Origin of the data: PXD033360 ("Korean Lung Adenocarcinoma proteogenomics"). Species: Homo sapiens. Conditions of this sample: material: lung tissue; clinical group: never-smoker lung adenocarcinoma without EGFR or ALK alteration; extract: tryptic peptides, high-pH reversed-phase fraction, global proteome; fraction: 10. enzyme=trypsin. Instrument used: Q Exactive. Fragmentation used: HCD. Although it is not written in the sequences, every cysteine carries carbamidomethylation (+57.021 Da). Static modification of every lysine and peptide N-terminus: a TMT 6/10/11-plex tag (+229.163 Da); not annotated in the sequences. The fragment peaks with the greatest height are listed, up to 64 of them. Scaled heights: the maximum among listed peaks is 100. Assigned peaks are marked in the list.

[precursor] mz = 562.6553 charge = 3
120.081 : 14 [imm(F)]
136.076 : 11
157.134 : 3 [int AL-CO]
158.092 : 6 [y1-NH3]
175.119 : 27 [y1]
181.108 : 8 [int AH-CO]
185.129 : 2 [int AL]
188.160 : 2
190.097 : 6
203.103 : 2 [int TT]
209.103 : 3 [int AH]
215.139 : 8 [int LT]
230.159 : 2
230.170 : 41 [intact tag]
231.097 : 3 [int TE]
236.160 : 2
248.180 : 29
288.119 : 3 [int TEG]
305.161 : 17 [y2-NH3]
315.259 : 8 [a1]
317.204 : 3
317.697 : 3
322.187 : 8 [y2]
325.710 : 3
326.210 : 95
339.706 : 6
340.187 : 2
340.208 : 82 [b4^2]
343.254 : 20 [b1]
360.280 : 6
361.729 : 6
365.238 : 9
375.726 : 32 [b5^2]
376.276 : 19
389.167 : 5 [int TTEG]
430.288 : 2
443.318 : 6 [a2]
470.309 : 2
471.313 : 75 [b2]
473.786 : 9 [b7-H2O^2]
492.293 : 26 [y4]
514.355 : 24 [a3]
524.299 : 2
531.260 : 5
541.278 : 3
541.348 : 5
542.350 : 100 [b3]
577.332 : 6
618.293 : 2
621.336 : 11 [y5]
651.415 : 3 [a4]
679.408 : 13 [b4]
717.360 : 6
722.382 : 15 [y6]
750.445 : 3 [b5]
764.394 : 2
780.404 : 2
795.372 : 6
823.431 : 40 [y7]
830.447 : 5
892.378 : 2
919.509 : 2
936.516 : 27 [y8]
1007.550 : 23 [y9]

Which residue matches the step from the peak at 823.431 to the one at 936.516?
Difference 113.085, in line with leucine or isoleucine (L/I) (residue mass 113.084).

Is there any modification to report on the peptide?
No modification to report.

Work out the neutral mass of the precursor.
A neutral mass of 1684.944 Da follows from (m/z − 1.00728) × 3.

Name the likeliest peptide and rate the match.
* LQAHALTTEGIFR - 99%

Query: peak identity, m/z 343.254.
It is b1 at m/z 343.254: the first residue (L), charge 1+.

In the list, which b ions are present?
b1, b2, b3, b4 and b5.

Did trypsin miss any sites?
Zero.

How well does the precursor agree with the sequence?
Theoretical m/z = 562.6561, thus error = -1.3 ppm.